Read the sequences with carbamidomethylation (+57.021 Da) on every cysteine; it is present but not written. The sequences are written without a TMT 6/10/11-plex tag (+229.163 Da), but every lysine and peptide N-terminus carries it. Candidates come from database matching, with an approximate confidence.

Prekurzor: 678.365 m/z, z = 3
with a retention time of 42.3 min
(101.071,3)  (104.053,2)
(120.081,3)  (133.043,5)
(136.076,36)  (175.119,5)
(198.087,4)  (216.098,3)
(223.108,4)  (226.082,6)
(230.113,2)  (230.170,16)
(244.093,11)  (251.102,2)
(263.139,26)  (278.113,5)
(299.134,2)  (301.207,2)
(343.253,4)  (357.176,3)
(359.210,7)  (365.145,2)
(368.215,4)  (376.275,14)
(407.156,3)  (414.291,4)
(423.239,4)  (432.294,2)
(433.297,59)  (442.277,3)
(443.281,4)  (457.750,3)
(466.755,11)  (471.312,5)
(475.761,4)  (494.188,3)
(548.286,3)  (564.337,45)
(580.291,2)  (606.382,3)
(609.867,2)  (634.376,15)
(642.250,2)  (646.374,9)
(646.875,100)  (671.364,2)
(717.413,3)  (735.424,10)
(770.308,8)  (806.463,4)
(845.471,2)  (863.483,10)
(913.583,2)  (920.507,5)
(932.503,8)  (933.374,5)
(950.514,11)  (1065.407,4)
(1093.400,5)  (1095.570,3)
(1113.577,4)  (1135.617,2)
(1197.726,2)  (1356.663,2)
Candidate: IAGYTQSYNELMGK, 0.99
Modifications: only the fixed ones
Chemical formula: C85[13C]8H147N19[15N]2O27S
Theoretical neutral mass: 2032.0705 Da
Share of listed intensity explained: 58%
Bonds covered: 13 of 13
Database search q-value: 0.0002
Protein's organism: Oceanidesulfovibrio marinus
Neutral mass: 2032.073 Da
Order not shown by the fragments: none
Peak annotations: 433.297 = y2+, 564.337 = y3+, 136.076 = imm. Y, 230.170 = cleaved tag, 634.376 = b4+, 376.275 = y1+, 244.093 = int NE, 950.514 = b7+, 863.483 = b6+, 735.424 = b5+, 932.503 = b7-H2O+, 226.082 = int NE-H2O, 920.507 = y6+, 278.113 = int YN, 471.312 = b3+, 806.463 = y5+, 343.253 = b1+, 1113.577 = b8+, 223.108 = int SY-CO, 198.087 = int QS-H2O, 414.291 = b2+, 717.413 = b5-H2O+, 216.098 = int QS, 606.382 = a4+, 357.176 = int NEL, 101.071 = imm. Q, 1095.570 = b8-H2O+, 407.156 = int YNE, 494.188 = int SYNE, 365.145 = int SYN, 1356.663 = b10+, 251.102 = int SY, 104.053 = imm. M, 845.471 = b6-H2O+, 230.113 = int TQ

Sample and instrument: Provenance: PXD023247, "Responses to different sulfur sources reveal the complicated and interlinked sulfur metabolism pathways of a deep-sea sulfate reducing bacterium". Species of origin: Oceanidesulfovibrio marinus. The sample: run type: fraction series; strain: CS1; material: cells. Digest: trypsin. MS/MS on Q Exactive Plus, fragmentation by HCD.